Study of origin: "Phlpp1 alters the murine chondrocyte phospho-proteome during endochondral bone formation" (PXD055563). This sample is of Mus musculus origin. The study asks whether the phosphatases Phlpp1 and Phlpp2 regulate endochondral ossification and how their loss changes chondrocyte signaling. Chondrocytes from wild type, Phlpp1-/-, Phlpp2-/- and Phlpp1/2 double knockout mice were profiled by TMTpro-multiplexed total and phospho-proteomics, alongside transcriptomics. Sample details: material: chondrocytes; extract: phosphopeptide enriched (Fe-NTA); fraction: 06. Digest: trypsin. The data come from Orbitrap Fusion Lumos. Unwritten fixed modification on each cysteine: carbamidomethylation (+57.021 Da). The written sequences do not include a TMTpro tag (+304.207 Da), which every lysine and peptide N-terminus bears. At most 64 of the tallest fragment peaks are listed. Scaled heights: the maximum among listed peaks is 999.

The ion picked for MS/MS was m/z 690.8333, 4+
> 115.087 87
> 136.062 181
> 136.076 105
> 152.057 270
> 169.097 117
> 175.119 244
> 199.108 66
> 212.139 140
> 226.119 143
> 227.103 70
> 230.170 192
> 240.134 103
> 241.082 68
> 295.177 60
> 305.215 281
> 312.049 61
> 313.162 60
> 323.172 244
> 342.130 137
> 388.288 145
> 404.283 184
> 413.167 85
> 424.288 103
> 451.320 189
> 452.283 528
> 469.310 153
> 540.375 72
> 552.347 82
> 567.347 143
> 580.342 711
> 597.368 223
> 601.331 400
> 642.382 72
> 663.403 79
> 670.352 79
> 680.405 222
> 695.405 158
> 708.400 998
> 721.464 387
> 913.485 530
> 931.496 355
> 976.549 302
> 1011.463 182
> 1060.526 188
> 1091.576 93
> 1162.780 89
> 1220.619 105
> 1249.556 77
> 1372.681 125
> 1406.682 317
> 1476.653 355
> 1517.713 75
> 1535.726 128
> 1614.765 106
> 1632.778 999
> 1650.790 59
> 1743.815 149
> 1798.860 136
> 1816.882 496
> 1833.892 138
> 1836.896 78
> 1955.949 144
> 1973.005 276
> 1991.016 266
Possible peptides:
1) FQQPPQPEGEEDAS[Phospho]DGGRK	0.99
Theoretical neutral mass: 2759.3049 Da
Explained intensity: 43%
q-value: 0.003
Neutral mass: 2759.304 Da
Residues the ladder does not order: P4-D15, G16-R18
What each peak is:
305.215: intact tag
323.172: int(QPP)
413.167: int(PEGE)
424.288: a1+
451.320: y1+
452.283: b1+
552.347: a2+
580.342: b2+
680.405: a3+
708.400: b3+
721.464: y4+
976.549: y7-H3PO4+
1091.576: y8-H3PO4+
1220.619: y9-H3PO4+
1406.682: y11-H3PO4+
1535.726: y12-H3PO4+
1632.778: y13-H3PO4+